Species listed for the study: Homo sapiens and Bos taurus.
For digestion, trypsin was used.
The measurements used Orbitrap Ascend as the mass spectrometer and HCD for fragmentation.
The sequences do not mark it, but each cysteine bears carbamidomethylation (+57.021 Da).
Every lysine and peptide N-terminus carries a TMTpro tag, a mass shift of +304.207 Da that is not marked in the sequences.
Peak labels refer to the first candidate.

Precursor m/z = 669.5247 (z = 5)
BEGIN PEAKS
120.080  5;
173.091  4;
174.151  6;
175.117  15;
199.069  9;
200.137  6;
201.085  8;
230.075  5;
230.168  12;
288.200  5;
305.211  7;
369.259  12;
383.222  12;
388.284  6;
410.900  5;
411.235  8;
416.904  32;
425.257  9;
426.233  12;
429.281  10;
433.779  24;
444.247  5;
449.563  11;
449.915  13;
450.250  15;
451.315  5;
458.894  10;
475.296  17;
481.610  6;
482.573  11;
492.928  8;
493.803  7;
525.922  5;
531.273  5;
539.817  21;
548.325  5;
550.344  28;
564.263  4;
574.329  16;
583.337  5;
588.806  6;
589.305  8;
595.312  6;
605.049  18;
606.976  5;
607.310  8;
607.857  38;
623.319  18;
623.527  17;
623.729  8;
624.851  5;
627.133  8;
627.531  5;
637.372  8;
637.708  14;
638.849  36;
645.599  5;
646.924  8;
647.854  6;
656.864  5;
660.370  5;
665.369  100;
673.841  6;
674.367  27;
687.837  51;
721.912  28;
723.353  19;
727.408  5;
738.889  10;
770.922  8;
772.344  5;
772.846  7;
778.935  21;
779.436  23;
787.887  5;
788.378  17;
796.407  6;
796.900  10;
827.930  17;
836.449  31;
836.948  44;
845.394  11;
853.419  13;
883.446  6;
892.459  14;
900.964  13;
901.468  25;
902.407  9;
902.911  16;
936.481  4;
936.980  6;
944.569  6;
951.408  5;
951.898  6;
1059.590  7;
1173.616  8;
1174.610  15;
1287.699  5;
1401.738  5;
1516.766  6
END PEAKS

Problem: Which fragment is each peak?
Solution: y1 +R 175.117, y2 +L 288.200, y3 +H 425.257, y4++ +K 429.281, y5++ +E 493.803, y6++ +L 550.344, y7++ +D 607.857, y8++ +D 665.369, y9++ +L 721.912, y9+++ 481.610, y10++ +N 778.935, y11++ +D 836.449, y12++ +E 900.964, y13++ +A 936.481, b1++ +K 369.259, b2++ +E 433.779, b4++ +T[Phospho]E 588.806, b7++ +S[Phospho]EA 772.344, y11-NH3++ 827.930, y12-NH3++ 892.459, b3-H3PO4++ 475.296, b4-H3PO4++ 539.817, b5-H3PO4++ 623.319, b6-H3PO4++ 687.837, b7-H3PO4++ 723.353, b9-H3PO4++ 845.394, b10-H3PO4++ 902.407, internal EA-CO 173.091, internal EA 201.085, internal DN 230.075, tag ion 305.211, b4++ M+1 589.305, b7++ M+1 772.846, y10++ M+1 779.436, y11++ M+1 836.948, y12++ M+1 901.468, b10-H3PO4++ M+1 902.911, y13++ M+1 936.980

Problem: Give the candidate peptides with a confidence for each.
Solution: KET[Phospho]ES[Phospho]EAEDNLDDLEKHLR
Confidence: almost certain, 99%

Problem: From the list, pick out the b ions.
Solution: b1, b2, b4 and b7.

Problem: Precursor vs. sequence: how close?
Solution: -9.9 ppm, based on a calculated m/z of 669.5313.

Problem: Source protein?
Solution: Serine/arginine repetitive matrix protein 1 (SRRM1, Q8IYB3, Homo sapiens), residues 870 to 888.